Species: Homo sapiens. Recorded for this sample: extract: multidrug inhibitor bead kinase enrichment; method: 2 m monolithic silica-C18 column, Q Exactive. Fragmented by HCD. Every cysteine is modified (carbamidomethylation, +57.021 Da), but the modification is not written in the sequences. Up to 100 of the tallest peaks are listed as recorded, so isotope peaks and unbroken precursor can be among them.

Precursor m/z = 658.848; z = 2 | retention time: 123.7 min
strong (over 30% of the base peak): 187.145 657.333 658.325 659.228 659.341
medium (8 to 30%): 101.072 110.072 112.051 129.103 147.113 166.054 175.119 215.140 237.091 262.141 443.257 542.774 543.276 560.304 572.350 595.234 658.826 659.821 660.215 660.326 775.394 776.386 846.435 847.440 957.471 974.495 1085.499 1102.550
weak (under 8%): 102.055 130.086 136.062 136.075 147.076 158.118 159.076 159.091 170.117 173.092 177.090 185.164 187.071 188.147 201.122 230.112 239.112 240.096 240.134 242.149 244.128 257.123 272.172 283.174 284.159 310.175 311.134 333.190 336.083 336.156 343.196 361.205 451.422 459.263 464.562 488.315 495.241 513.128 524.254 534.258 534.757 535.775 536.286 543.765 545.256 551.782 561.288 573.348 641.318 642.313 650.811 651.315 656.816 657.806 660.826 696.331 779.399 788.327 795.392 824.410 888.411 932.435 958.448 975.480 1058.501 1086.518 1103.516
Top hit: TLQQASQAQVDK (high)
PTMs: none; Calculated monoisotopic mass: 1315.6732 Da; Bonds covered: 8 of 11; Protein match: Importin subunit beta-1 (KPNB1, Q14974); Position in protein: 738-749; Organism: Homo sapiens; Precursor neutral mass: 1315.681 Da; Order not shown by the fragments: T1-L2, S6-Q7, A8-Q9
Assignments:
147.113 y1 +K
262.141 y2 +D
361.205 y3 +V
560.304 y5 +AQ
775.394 y7 +SQ
846.435 y8 +A
974.495 y9 +Q
1102.550 y10 +Q
551.782 y10^2
215.140 b2 +TL
343.196 b3 +Q
129.103 y1-H2O
130.086 y1-NH3
244.128 y2-H2O
957.471 y9-NH3
542.774 y10-H2O^2
187.145 a2
101.072 imm(Q)
188.147 a2+i
543.276 y10-H2O^2+i
847.440 y8+i